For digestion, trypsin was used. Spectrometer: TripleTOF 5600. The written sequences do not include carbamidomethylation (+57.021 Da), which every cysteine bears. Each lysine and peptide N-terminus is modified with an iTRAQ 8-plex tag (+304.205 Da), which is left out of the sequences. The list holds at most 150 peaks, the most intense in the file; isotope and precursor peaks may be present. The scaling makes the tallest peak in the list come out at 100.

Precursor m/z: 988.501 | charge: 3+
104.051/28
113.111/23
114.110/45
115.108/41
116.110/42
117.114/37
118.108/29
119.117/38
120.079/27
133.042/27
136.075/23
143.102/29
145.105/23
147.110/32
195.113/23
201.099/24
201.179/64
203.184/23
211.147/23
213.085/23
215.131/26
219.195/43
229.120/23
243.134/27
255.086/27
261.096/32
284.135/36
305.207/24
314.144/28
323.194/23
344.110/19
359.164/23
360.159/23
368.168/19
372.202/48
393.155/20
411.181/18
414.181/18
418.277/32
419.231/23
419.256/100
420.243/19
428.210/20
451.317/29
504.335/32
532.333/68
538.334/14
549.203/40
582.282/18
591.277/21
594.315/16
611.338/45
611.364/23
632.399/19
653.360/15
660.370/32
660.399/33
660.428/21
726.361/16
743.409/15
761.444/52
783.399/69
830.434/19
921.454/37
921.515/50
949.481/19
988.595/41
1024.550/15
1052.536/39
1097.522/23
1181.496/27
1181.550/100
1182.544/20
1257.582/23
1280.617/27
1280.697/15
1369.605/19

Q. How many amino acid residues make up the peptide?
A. 21 amino acid residues.

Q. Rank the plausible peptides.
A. {"NLQTCMEVLEALCGGSLGDCK": "99%"}

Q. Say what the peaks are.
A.
| m/z | ion |
|---|---|
| 1181.550 | b7 |
| 419.256 | b1 |
| 783.399 | y4 |
| 532.333 | b2 |
| 761.444 | b4 |
| 114.110 | tag reporter |
| 611.338 | y2 |
| 116.110 | tag reporter |
| 115.108 | tag reporter |
| 1052.536 | b6 |
| 119.117 | tag reporter |
| 117.114 | tag reporter |
| 660.399 | b3 |
| 504.335 | a2 |
| 451.317 | y1 |
| 118.108 | tag reporter |
| 104.051 | M immonium |
| 133.042 | C(cam) immonium |
| 1280.617 | b8 |
| 360.159 | int. MEV |
| 1257.582 | y9 |
| 113.111 | tag reporter |
| 1182.544 | b7 iso1 |
| 632.399 | a3 |
| 726.361 | y3 |
| 594.315 | y2-NH3 |

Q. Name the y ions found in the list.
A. y1, y2, y3, y4 and y9.

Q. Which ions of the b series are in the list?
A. b1, b2, b3, b4, b6, b7 and b8.

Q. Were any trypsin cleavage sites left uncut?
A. None were missed.